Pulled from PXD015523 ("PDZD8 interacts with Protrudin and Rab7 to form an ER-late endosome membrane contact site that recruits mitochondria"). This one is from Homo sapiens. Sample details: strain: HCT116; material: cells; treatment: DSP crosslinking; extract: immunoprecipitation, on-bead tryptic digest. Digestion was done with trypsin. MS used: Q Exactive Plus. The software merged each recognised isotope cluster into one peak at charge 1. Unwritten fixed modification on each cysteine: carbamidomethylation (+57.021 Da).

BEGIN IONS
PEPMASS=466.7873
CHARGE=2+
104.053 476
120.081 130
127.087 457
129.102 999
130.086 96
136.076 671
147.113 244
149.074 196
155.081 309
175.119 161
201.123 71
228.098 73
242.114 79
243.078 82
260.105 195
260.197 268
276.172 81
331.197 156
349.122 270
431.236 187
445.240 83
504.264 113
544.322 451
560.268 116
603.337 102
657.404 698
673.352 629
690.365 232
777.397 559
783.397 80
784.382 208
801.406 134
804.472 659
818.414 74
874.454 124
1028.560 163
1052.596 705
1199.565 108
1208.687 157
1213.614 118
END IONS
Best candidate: KFIIANAR (high, 99%)
Calculated mass: 931.5603 Da
Intensity explained: 22%
Cleavages seen: 5 of 7
Measured neutral mass: 931.560 Da
Explained peaks:
| m/z | ion |
|---|---|
| 175.119 | y1 |
| 431.236 | y4 |
| 544.322 | y5 |
| 657.404 | y6 |
| 804.472 | y7 |
| 276.172 | b2 |
| 120.081 | imm(F) |